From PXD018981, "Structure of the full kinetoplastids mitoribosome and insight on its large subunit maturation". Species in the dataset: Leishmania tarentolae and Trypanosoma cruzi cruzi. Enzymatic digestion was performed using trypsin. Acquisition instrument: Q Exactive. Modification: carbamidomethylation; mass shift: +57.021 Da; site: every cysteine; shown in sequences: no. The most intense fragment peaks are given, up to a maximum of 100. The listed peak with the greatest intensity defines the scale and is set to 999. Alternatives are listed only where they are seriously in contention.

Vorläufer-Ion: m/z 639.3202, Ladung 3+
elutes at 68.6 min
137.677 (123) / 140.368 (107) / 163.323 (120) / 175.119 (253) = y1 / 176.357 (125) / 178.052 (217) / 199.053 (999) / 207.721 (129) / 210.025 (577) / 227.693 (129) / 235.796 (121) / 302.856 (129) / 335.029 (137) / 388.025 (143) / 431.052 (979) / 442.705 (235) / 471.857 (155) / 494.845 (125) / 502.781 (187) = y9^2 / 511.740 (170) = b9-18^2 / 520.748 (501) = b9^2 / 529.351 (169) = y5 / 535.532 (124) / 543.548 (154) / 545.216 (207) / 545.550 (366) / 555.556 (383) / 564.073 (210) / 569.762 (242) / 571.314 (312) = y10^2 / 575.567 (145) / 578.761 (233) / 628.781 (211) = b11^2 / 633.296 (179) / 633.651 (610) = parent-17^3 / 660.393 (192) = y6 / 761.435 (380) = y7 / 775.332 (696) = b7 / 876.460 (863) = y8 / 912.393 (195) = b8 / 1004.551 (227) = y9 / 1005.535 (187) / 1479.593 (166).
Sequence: FGRSPDDHKDTMAALVR
Probability: 90%
Close rivals: none
Calculated monoisotopic mass: 1914.9370 Da; Matched intensity: 41%; Bond coverage: 7 of 16; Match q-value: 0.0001; Observed mass: 1914.939 Da